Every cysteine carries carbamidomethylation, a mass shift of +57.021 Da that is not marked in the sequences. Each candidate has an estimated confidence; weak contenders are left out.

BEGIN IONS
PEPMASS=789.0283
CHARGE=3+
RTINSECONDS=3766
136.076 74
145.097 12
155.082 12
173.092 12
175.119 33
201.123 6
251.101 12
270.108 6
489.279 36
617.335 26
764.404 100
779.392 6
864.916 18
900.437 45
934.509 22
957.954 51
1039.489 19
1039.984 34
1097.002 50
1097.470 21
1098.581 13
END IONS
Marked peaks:
mz,ion
136.076,immonium Y
145.097,a2
155.082,b2-H2O
173.092,b2
175.119,y1
270.108,b3-H2O
489.279,y4
617.335,y5
764.404,y6
864.916,y15²⁺
900.437,y16²⁺
934.509,y8
957.954,y17²⁺
1039.489,y18²⁺
1039.984,y18²⁺+i
1097.002,y19²⁺
Proposed sequence: ATN[Deamidated]YN[Deamidated]AGDRSTDYGIFQINSR
Probability: 95%
Elemental formula: C100H149N29O38; Mass error: +0.5 ppm; Matched intensity: 91%; Backbone bonds with an ion: 10 of 20; Neutral mass: 2364.063 Da

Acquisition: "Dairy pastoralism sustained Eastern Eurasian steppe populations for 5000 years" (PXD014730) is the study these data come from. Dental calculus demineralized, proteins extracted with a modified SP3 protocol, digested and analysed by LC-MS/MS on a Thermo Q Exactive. Sample details: organism: Homo sapiens (ancient); material: dental calculus; extract: demineralized, SP3 protein extraction. The protein sample was treated with trypsin for digestion. Measurements were performed with Q Exactive as the instrument.